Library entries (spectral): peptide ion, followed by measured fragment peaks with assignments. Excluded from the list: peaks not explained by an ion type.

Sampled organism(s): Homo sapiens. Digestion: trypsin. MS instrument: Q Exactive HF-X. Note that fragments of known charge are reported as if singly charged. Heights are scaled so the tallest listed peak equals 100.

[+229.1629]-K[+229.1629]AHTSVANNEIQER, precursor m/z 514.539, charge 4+
101.071 4 imm. Q
102.055 13 imm. E
110.071 26 imm. H
112.087 5 imm. R-NH3
158.092 10 y_1-NH3
175.119 41 y_1
186.088 3 int AN
216.098 3 int NE-CO
226.082 3 int NE-H2O
229.093 4 int NN
230.170 22 intact tag
242.150 5 int IQ
244.093 3 int NE
265.846 7 b_3+++
287.135 5 y_2-NH3
304.161 12 y_2
328.540 7 b_5+++
329.737 6 b_2++
397.183 7 int AHTS
414.209 5 y_3-H2O
415.193 15 y_3-NH3
432.220 52 y_3
545.304 56 y_4
656.336 2 y_5-H2O
674.347 17 y_5
767.529 30 a_3
771.361 3 y_6-NH3
788.390 9 y_6
795.524 51 b_3
868.577 6 a_4
878.561 17 b_4-H2O
885.404 8 y_7-NH3
896.573 36 b_4
902.433 5 y_7
955.610 19 a_5
956.443 5 y_8-NH3
965.594 91 b_5-H2O
973.471 3 y_8
983.604 100 b_5
1054.678 53 a_6
1064.662 20 b_6-H2O
1082.673 55 b_6
1125.710 4 a_7
1153.711 41 b_7
1267.753 51 b_8
1364.769 18 b_9-NH3
1381.798 21 b_9
1493.812 5 b_10-NH3
Estimated probability: 0.99

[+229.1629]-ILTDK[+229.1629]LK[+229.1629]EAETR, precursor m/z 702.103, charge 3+
102.055 3 imm. E
112.087 1 imm. R-NH3
175.119 9 y_1
230.170 43 intact tag
276.167 22 y_2
315.259 5 a_1
343.254 8 b_1
456.338 3 b_2
476.247 4 y_4
672.413 7 b_4
1432.889 12 y_8
1500.015 1 b_7
1629.059 3 b_8
1648.965 2 y_10
1700.095 2 b_9
1762.048 7 y_11
1801.142 3 a_10
1829.136 9 b_10
2104.294 100 prec
Estimated probability: 0.99